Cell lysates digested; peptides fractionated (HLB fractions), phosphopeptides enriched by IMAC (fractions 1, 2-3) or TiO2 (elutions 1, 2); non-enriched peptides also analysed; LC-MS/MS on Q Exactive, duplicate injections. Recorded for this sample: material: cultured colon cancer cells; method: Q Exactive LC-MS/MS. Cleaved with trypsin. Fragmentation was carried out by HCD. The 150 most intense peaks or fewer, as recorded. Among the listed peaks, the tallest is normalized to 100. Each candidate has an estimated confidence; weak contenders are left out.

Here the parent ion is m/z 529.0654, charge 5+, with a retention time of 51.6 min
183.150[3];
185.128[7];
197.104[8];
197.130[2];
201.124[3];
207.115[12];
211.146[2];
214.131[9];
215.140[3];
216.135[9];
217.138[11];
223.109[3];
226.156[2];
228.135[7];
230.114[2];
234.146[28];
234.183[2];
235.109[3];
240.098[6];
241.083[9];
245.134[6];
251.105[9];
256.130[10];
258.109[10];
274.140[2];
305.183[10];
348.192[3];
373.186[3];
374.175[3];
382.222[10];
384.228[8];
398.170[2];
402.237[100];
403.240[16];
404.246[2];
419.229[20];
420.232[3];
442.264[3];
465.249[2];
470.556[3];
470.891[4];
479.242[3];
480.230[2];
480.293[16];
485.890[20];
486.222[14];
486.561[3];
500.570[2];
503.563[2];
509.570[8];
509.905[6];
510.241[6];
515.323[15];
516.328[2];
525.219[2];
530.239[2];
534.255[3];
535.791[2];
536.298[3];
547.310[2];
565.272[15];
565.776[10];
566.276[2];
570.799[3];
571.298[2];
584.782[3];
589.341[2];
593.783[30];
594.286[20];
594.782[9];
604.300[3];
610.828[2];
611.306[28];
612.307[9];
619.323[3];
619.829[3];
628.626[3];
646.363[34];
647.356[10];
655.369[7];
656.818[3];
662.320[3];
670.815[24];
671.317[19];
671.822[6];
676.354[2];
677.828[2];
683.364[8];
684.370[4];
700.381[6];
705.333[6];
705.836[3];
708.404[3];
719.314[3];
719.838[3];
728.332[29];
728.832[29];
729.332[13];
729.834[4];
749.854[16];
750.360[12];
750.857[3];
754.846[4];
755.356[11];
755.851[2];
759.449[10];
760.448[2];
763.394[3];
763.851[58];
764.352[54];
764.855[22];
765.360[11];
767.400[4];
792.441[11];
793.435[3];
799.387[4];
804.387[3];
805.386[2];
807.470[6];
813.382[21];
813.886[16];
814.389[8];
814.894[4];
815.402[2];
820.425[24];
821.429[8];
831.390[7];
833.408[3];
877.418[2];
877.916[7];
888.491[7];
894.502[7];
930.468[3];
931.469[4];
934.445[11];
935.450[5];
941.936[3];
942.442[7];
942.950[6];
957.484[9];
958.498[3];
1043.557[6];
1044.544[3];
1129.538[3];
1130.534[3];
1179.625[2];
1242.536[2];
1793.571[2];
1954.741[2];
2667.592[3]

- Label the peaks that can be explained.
  402.237 -> y4 | 763.851 -> b16^2 | 764.352 -> b16^2 M+1 | 646.363 -> y6 | 593.783 -> b12^2 | 728.832 -> b15^2 M+1 | 728.332 -> b15^2 | 234.146 -> y2 | 820.425 -> b8 | 670.815 -> b14^2 | 764.855 -> b16^2 M+2 | 813.382 -> b17^2 | 485.890 -> b15^3 | 594.286 -> b12^2 M+1 | 671.317 -> b14^2 M+1 | 403.240 -> y4 M+1 | 813.886 -> b17^2 M+1 | 565.272 -> b11^2 | 515.323 -> y5 | 486.222 -> b15^3 M+1 | 729.332 -> b15^2 M+2 | 217.138 -> int(IM-CO) | 765.360 -> b16^2 M+3 | 305.183 -> y3 | 565.776 -> b11^2 M+1 | 258.109 -> int(QE) | 382.222 -> b4 | 759.449 -> y7 | 256.130 -> int(PAS) | 214.131 -> b2 | 957.484 -> b9 | 216.135 -> y2-H2O | 594.782 -> b12^2 M+2 | 683.364 -> b7 | 197.104 -> b2-NH3 | 509.570 -> b16^3 | 384.228 -> y4-H2O | 821.429 -> b8 M+1 | 814.389 -> b17^2 M+2 | 228.135 -> int(VQ) | 655.369 -> a7 | 888.491 -> y8 | 509.905 -> b16^3 M+1 | 240.098 -> int(QE-H2O) | 510.241 -> b16^3 M+2 | 671.822 -> b14^2 M+2 | 245.134 -> int(IM) | 684.370 -> b7 M+1 | 729.834 -> b15^2 M+3 | 814.894 -> b17^2 M+3 | 754.846 -> b16-H2O^2 | 1130.534 -> b11 M+1 | 804.387 -> b17-H2O^2 | 536.298 -> b6 | 1129.538 -> b11 | 486.561 -> b15^3 M+2 | 373.186 -> int(APGF) | 941.936 -> b19^2 | 183.150 -> int(IP-CO) | 584.782 -> b12-H2O^2 | 479.242 -> b9^2 | 374.175 -> int(EIM) | 760.448 -> y7 M+1 | 877.418 -> b18^2 | 566.276 -> b11^2 M+2 | 404.246 -> y4 M+2 | 211.146 -> int(IP) | 516.328 -> y5 M+1 | 230.114 -> int(QE-CO)

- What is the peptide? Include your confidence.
  GRPAPGFHHGDGPGN(+0.98)AVQEIMIPASK (99%)

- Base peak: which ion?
  The m/z 402.237 peak is y4, meaning the last 4 residues (PASK), charge 1+.